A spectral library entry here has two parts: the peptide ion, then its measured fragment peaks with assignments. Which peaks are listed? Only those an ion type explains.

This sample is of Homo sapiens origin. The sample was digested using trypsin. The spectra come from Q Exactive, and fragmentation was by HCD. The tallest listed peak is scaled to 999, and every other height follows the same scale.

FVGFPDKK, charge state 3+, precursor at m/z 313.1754
70.066 98 imm P
72.081 234 imm V
84.081 76 imm K-17
120.081 999 imm F
129.102 137 y1-18
130.086 22 y1-17
147.112 45 y1
157.097 18 internal VG
177.102 218 internal GF-28
205.097 15 internal GF
213.086 50 internal PD
219.149 105 a2
235.141 10 y4-18^2+
244.128 23 internal DK
244.147 31 y4^2+
247.144 17 b2
257.196 21 y2-18
275.207 97 y2
304.165 13 b3
341.181 47 internal PDK
390.233 21 y3
469.277 14 y4-18
487.286 92 y4
691.375 13 y6
Est. probability: 0.99

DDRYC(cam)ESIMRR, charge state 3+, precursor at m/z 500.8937
112.087 243 imm R-17
133.043 192 imm C(cam)
136.076 436 imm Y
157.108 83 y1-18
158.092 136 y1-17
175.119 999 y1
231.060 108 b2
314.190 119 y2-17
331.691 463 y5^2+
387.162 184 b3
424.208 208 y9^3+
445.236 466 y3-17
462.259 88 y3
462.551 348 y10^3+
462.884 369 y10^3+ iso1
476.227 179 y7^2+
549.249 82 y8-17^2+
550.226 164 b4
557.759 509 y8^2+
558.322 117 y4-17
627.297 81 y9-17^2+
645.348 225 y5-17
710.254 133 b5
774.396 84 y6-17
811.297 153 a6
839.299 144 b6
926.328 117 b7
Est. probability: 0.99